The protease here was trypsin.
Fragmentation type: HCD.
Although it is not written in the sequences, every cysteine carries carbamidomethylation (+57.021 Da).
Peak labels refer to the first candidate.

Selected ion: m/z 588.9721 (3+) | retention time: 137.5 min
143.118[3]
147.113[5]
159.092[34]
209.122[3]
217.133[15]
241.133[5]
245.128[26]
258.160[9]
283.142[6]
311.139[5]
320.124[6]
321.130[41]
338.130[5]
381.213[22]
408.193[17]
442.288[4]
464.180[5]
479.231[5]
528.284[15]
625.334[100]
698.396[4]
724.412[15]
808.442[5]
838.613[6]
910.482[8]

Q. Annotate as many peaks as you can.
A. 147.11 y1+, 159.09 immonium W, 217.13 int(PF-CO), 245.13 int(PF), 283.14 int(YF-CO), 311.14 int(YF), 320.12 b3-H2O+, 381.21 y3+, 408.19 int(PFY), 479.23 int(PFYA), 528.28 y4+, 625.33 y5+, 910.48 y7+

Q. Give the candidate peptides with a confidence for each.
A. SSYFLSGIWVPFYAK
Confidence in the match: 99%

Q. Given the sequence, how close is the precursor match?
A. Error in ppm: +1.2 (calculated m/z 588.9714).

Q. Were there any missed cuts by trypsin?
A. No site was missed.